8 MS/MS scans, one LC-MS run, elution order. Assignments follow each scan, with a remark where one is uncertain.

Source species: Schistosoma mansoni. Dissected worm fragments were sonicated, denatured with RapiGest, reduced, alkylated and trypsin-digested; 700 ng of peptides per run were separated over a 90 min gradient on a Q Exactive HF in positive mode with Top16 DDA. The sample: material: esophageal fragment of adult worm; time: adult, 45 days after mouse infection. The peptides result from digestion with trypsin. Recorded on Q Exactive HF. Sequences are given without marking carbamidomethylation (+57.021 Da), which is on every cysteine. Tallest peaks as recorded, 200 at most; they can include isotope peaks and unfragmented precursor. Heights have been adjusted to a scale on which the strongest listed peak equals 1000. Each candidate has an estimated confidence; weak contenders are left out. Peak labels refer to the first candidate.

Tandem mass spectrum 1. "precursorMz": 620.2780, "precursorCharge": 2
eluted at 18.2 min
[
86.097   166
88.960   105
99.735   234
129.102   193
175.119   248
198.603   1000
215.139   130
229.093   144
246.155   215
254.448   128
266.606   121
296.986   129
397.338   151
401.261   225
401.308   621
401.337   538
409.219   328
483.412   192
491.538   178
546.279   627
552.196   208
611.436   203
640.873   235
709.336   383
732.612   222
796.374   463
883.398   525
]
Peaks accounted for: y1 +R at 175.12, y2 +A at 246.16, y3 +Y at 409.22, y4 +H at 546.28, y5 +Y at 709.34, y6 +S at 796.37, y7 +S at 883.40
Candidate: AGNNSSYHYAR
Probability: 99%
Mods: none
Theoretical neutral mass: 1238.5428 Da
Stretches of unproven order: A1-N4

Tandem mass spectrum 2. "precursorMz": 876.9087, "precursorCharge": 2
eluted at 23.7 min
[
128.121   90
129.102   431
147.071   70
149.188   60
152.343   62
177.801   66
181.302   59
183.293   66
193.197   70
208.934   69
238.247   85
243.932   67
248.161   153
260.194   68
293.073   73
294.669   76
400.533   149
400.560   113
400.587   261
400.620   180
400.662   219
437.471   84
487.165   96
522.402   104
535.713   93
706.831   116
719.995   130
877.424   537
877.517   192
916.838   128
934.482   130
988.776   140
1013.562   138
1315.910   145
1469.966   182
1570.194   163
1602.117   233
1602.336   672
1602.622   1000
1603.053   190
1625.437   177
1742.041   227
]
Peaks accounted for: y2 +TK at 248.16, y9 at 934.48, y1-18 at 129.10
Candidate: KMSDDNQSQSAAEITK
Probability: 60%

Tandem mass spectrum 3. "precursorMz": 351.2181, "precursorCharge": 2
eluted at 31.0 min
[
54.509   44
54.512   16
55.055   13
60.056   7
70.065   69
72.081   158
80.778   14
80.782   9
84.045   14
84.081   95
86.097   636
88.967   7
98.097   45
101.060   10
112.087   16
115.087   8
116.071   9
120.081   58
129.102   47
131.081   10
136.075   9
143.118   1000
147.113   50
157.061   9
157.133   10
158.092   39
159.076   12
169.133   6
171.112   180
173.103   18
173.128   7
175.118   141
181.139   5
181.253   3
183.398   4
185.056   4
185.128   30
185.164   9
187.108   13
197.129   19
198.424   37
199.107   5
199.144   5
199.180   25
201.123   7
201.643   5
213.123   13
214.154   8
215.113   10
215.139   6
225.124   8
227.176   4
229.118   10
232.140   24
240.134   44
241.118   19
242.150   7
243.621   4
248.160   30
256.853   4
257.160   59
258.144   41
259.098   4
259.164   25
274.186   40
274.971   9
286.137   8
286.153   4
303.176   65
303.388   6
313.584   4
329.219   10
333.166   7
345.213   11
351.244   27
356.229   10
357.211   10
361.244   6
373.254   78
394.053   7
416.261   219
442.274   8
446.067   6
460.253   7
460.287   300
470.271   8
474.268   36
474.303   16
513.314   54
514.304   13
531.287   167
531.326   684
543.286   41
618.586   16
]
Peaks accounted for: y1 +R at 175.12, y2 +V at 274.19, y3 +V at 373.25, y4 +S at 460.29, y5 +A at 531.33, b2 +GL at 171.11, b3 +A at 242.15, y1-17 at 158.09, y2-17 at 257.16, y3-17 at 356.23, y4-18 at 442.27, y5-18 at 513.31, a2 at 143.12, a3 at 214.15, int(AS-28) at 131.08, int(LA-28) at 157.13, int(AS) at 159.08, int(LA) at 185.13, int(SV) at 187.11, int(VV) at 199.14, int(ASV-18) at 240.13, int(ASV) at 258.14, int(ASVV) at 357.21, imm(V) at 72.08, imm(L/I) at 86.10, imm(R-17) at 112.09
Candidate: GLASVVR
Probability: 99%
Mods: none
Theoretical neutral mass: 700.4232 Da
Stretches of unproven order: G1-L2

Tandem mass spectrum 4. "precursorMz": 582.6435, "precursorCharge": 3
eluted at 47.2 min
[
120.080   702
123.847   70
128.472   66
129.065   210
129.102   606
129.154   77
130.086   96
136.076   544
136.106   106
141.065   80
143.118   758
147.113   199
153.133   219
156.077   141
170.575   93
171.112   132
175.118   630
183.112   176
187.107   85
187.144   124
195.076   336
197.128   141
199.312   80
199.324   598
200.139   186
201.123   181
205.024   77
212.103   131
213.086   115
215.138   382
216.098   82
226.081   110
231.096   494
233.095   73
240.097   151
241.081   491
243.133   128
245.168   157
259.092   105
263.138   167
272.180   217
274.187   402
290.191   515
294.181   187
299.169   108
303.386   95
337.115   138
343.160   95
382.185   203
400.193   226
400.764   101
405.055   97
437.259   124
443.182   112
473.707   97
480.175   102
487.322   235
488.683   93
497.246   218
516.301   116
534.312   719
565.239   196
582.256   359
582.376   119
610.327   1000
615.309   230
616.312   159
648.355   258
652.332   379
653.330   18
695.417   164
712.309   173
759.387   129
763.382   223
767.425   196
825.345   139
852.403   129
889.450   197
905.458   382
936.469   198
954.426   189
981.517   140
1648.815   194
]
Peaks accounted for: y1 +K at 147.11, y5 at 652.33, y8 +GNL at 936.47, b3 +NRE at 400.19, b4 +P at 497.25, b5 +I at 610.33, b9 at 981.52, y1-18 at 129.10, y1-17 at 130.09, b3-18 at 382.19, imm(Y) at 136.08, y5 M+1 at 653.33
Candidate: NREPILSGNLYNEVK
Probability: 99%
Mods: none
Theoretical neutral mass: 1744.9108 Da
Stretches of unproven order: N1-E3, L6-S7, G8-N9, Y11-V14

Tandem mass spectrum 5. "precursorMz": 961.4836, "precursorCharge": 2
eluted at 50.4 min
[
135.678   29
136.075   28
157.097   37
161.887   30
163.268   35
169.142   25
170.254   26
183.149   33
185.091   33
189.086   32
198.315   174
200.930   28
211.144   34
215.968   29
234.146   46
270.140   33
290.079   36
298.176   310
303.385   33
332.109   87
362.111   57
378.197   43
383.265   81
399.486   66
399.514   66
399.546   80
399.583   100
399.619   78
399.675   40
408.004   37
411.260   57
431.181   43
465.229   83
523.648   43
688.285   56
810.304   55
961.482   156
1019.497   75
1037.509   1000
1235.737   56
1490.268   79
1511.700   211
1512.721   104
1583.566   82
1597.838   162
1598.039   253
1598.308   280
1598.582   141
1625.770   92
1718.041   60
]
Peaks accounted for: y2 +SK at 234.15, y4 +SG at 378.20, y5 +S at 465.23, y11 at 1037.51, y15 at 1511.70, b2 +SP at 185.09, b3 +L at 298.18, b4 +I at 411.26, y11-18 at 1019.50, a2 at 157.10, a4 at 383.27, precursor^2 at 961.48, int(PL-28) at 183.15, int(ST) at 189.09, int(PL) at 211.14, int(SCN) at 362.11
Candidate: SPLISCNLPSSTSLSSGSK
Probability: 90%
Mods: only the fixed ones
Theoretical neutral mass: 1920.9463 Da
Stretches of unproven order: S1-P2, S5-L8, P9-L14, S16-G17, S18-K19

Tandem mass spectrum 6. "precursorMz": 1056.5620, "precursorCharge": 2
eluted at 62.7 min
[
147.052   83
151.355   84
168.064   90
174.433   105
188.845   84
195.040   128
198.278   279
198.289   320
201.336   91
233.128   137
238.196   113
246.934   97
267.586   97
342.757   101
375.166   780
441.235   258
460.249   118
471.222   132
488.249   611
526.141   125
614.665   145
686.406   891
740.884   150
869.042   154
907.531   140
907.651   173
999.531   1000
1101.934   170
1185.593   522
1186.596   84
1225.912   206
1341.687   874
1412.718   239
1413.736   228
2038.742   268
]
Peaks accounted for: y6 at 686.41, y9 +PSE at 999.53, y11 +GE at 1185.59, y13 +GV at 1341.69, y14 +A at 1412.72, int(PYN) at 375.17, int(PTEL) at 441.24, int(PYNL) at 488.25, y11 M+1 at 1186.60
Candidate: IVPYNLAGVGEPSEPTELVK
Probability: 90%
Mods: none
Theoretical neutral mass: 2111.1150 Da
Stretches of unproven order: I1-L6, G8-V9, G10-E11, P12-E14, P15-K20

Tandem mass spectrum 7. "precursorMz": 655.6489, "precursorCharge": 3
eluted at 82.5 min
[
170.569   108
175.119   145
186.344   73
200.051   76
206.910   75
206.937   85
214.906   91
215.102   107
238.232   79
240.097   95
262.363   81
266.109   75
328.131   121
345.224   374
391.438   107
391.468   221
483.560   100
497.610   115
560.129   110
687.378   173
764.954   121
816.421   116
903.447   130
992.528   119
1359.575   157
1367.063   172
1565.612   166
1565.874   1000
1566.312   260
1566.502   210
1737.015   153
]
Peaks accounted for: y1 +R at 175.12, y3 +GI at 345.22, y6 +IND at 687.38, y7 +E at 816.42, y8 +S at 903.45, b2 +[Acetyl]-AT at 215.10, b3-18 at 328.13
Candidate: [Acetyl]-ATMAEFIQQSEINDGIR
Probability: 90%
Mods: acetylation on the N-terminus
Theoretical neutral mass: 1963.9309 Da
Stretches of unproven order: A1-T2, M3-Q9, I12-D14, G15-I16

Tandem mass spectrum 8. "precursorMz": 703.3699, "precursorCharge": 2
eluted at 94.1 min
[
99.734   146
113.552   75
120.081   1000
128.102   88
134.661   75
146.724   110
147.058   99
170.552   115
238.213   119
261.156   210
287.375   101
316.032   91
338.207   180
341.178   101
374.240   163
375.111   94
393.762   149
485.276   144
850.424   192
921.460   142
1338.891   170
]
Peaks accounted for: y3 +GGK at 261.16, y4 +I at 374.24, y8 at 850.42, y9 +A at 921.46, b3 +[Gln->pyro-Glu]-QII at 338.21, b4 +F at 485.28, imm(F) at 120.08
Candidate: [Gln->pyro-Glu]-QIIFAAEEFIGGK
Probability: 90%
Mods: cyclisation to pyroglutamate on the N-terminus
Theoretical neutral mass: 1404.7289 Da
Stretches of unproven order: Q1-I3, A6-F9, G11-K13